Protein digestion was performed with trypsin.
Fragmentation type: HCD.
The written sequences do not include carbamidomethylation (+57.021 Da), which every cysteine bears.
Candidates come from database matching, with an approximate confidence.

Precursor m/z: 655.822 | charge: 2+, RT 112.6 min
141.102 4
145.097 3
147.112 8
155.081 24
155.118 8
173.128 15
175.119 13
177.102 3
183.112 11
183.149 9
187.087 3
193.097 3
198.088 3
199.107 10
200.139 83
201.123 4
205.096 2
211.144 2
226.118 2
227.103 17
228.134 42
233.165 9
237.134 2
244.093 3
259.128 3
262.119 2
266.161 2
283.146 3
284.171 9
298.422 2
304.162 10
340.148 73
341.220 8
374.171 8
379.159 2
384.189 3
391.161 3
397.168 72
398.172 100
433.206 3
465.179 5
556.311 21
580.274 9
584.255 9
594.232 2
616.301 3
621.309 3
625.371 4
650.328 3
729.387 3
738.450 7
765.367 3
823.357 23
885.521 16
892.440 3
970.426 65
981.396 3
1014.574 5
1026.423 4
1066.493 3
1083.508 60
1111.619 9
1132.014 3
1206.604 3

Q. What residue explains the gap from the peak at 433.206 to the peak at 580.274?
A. The observed gap, 147.068, agrees with the residue mass of phenylalanine (F), 147.068.

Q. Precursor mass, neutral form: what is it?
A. Neutral mass: 1309.629 Da; formula: (m/z − 1.00728) × 2.

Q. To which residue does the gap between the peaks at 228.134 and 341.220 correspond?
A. With a residue mass of 113.084, leucine or isoleucine (L/I) matches the gap of 113.086.

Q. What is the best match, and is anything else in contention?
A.
1. NIIFNEFEER | confident, 99%

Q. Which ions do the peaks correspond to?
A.
m/z 175.12: y1
m/z 200.14: a2
m/z 228.13: b2
m/z 304.16: y2
m/z 341.22: b3
m/z 391.16: int(FNE)
m/z 433.21: y3
m/z 580.27: y4
m/z 823.36: y6
m/z 970.43: y7
m/z 1066.49: y8-NH3
m/z 1083.51: y8

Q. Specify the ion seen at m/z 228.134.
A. For m/z 228.134, the assignment is b2: the first 2 residues (NI), charge 1+.

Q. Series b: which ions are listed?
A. b2 and b3.